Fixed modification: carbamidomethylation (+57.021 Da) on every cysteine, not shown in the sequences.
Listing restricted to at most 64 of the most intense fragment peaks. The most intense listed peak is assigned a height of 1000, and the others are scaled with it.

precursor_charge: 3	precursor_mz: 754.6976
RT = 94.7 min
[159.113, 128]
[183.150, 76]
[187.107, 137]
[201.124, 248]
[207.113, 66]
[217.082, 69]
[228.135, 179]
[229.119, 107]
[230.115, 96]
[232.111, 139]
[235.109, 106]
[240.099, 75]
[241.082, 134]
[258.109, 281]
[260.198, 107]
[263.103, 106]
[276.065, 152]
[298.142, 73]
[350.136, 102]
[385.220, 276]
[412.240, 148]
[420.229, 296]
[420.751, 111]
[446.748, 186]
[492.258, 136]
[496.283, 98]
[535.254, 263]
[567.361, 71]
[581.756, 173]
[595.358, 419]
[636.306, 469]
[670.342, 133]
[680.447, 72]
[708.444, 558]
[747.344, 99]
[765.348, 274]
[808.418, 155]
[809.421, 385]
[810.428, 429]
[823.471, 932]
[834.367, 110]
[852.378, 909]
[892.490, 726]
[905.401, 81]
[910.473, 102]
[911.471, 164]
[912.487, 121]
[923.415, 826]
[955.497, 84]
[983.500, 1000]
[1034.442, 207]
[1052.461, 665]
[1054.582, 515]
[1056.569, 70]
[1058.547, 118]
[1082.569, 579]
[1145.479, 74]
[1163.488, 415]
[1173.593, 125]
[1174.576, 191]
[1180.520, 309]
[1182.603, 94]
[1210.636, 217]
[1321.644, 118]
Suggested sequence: DIRPILDCVQEASETDCLK [very high, 99%]
Calculated monoisotopic mass: 2261.0668 Da
Mass error: +1.8 ppm
Bonds covered: 15 of 18
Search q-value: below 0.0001
Measured neutral mass: 2261.071 Da
Ions assigned:
260.198: y2
420.229: y3
535.254: y4
636.306: y5
765.348: y6
852.378: y7
923.415: y8
1052.461: y9
1180.520: y10
834.367: y14 2+
229.119: b2
385.220: b3
595.358: b5
708.444: b6
823.471: b7
412.240: b7 2+
983.500: b8
492.258: b8 2+
1082.569: b9
1210.636: b10
670.342: b11 2+
747.344: y6-H2O
905.401: y8-H2O
1034.442: y9-H2O
1163.488: y10-NH3
581.756: y10-H2O 2+
201.124: a2
567.361: a5
680.447: a6
1054.582: a9
217.082: SE internal
228.135: VQ internal
230.115: QE-CO internal
240.099: QE-H2O internal
258.109: QE internal
276.065: DC internal

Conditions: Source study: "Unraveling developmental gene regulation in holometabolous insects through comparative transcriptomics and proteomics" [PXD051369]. Origin (species): Bombyx mori. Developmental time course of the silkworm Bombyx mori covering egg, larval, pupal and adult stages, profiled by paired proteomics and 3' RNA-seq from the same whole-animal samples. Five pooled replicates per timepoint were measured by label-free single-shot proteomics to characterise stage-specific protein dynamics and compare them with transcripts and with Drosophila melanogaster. The sample: material: whole animal; time: pupa, day 3 post-pupation; stage: pupa. The peptides result from digestion with trypsin. Mass spectrometer Orbitrap Exploris 480, fragmentation HCD.